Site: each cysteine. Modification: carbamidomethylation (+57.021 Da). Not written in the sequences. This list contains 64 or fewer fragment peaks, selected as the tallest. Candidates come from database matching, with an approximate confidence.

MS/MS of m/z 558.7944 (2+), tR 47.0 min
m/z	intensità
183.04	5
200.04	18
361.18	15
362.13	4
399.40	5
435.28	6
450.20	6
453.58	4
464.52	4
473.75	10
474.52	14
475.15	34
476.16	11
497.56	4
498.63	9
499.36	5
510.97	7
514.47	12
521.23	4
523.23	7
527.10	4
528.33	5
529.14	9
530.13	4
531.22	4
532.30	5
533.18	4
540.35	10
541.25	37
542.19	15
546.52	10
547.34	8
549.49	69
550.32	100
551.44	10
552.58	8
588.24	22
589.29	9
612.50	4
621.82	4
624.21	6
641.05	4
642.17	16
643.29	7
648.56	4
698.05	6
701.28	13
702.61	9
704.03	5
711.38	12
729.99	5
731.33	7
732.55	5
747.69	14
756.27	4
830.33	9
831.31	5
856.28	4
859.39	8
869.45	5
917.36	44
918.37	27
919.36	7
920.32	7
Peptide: AQSELLNWR
Estimated confidence: very strong, 99%
Mods: none
Monoisotopic mass: 1115.5724 Da
Precursor error: +1.7 ppm
Share of listed intensity explained: 45%
Backbone bonds with an ion: 7 of 8
Measured neutral mass: 1115.574 Da
Order not shown by the fragments: W8-R9
Peaks accounted for: 361.18 [y2+] | 475.15 [y3+] | 588.24 [y4+] | 701.28 [y5+] | 830.33 [y6+] | 917.36 [y7+] | 523.23 [y8++] | 200.04 [b2+] | 529.14 [b5+] | 642.17 [b6+] | 756.27 [b7+] | 183.04 [b2-NH3+] | 624.21 [b6-H2O+] | 549.49 [parent-H2O++] | 362.13 [y2+ iso1] | 476.16 [y3+ iso1] | 530.13 [b5+ iso1] | 589.29 [y4+ iso1] | 643.29 [b6+ iso1] | 831.31 [y6+ iso1] | 918.37 [y7+ iso1]

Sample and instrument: The proteins underwent trypsin digestion. Fragmentation | CID. Fragments were measured at unit resolution, so match them within 0.5 m/z.